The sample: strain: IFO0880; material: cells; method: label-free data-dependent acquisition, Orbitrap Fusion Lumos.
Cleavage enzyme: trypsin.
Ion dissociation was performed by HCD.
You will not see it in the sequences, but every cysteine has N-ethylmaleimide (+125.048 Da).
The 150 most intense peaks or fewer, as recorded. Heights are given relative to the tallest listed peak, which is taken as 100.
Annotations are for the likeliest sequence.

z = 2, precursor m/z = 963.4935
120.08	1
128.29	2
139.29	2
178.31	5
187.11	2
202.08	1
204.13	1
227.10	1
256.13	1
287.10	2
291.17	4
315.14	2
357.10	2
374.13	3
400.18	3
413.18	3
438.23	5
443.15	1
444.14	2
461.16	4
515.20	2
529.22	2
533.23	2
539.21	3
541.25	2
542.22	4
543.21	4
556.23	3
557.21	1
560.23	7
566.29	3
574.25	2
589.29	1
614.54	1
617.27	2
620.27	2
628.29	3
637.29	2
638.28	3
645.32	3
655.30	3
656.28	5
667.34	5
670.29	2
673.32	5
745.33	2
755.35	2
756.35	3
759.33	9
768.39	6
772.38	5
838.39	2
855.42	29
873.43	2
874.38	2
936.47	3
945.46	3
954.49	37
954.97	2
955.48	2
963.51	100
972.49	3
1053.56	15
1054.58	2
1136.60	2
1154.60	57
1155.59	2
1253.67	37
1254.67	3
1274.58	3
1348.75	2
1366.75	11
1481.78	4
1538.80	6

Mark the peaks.
y2 +GK = 204.13, y3 +S = 291.17, y4 +F = 438.23, y5 +Q = 566.29, y6 +T = 667.34, y7 +T = 768.39, y8 +S = 855.42, y9 +V = 954.49, y10 +V = 1053.56, y11 +T = 1154.60, y12 +V = 1253.67, y13 +I = 1366.75, y14 +D = 1481.78, y15 +G = 1538.80, b2 +VS = 187.11, b6 = 560.23, b7 +I = 673.32, b8 +V = 772.38, b9 +T = 873.43, b10 +V = 972.49, y8-NH3 = 838.39, y9-H2O = 936.47, y11-H2O = 1136.60, y13-H2O = 1348.75, b3-H2O = 256.13, b6-H2O = 542.22, b6-NH3 = 543.21, b7-H2O = 655.30, b7-NH3 = 656.28, b8-NH3 = 755.35, a7 = 645.32, internal-SN = 202.08, internal-NGD = 287.10, internal-SNGD = 374.13, internal-NGDI = 400.18, imm. F = 120.08, y9 13C = 955.48, y12 13C = 1254.67

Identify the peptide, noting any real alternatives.
VSSNGDIVTVVSTTQFSGK, probability 0.99

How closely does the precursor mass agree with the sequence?
The calculated m/z equals 963.4944; accordingly, the error equals -0.9 ppm.

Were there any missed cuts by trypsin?
Missed sites: 0.

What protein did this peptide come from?
60S ribosomal protein L22 (B0I71DRAFT_133889, A0A1D8NKW8, Yarrowia lipolytica), residues 53 to 71.